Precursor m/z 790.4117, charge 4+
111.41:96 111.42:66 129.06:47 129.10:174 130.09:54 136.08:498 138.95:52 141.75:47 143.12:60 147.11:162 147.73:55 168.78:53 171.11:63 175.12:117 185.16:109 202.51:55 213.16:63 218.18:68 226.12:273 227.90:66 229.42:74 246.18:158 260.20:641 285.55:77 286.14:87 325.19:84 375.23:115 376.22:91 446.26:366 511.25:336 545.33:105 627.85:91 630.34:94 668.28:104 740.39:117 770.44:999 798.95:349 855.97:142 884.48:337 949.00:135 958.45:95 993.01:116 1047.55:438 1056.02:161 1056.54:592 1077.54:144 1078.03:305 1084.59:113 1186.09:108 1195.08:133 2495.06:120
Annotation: 147.11 y1, 260.20 y2, 375.23 y3, 446.26 y4, 545.33 y5, 770.44 y7, 884.48 y8, 1047.55 y9, 855.97 b16²⁺, 949.00 b18²⁺, 1056.54 b20²⁺, 1195.08 b22²⁺, 129.10 y1-H2O, 130.09 y1-NH3, 1186.09 b22-H2O²⁺, 129.06 int(AG), 185.16 int(LV-CO), 213.16 int(LV), 226.12 int(PQ), 286.14 int(VAD), 325.19 int(PQV), 511.25 int(PQVAD), 136.08 immonium Y
Likeliest peptide: MPEAEKRKLVAGLTAN(deam)EGSQYNPQVADLK, high
Modified residues: deamidation on N16 | Molecular formula: C136H224N38O46S | Calculated mass: 3157.6078 Da | Precursor error: +3.1 ppm | Share of listed intensity explained: 67% | Source protein: Peroxisome proliferator-activated receptor delta (PPARD, Q03181) | Organism: Homo sapiens | Neutral mass: 3157.618 Da | Stretches of unproven order: M1-N16, E17-G18, S19-Q20, P23-Q24

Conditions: The sample originates from Homo sapiens. Digestion was done with trypsin. Peptides were fragmented with HCD.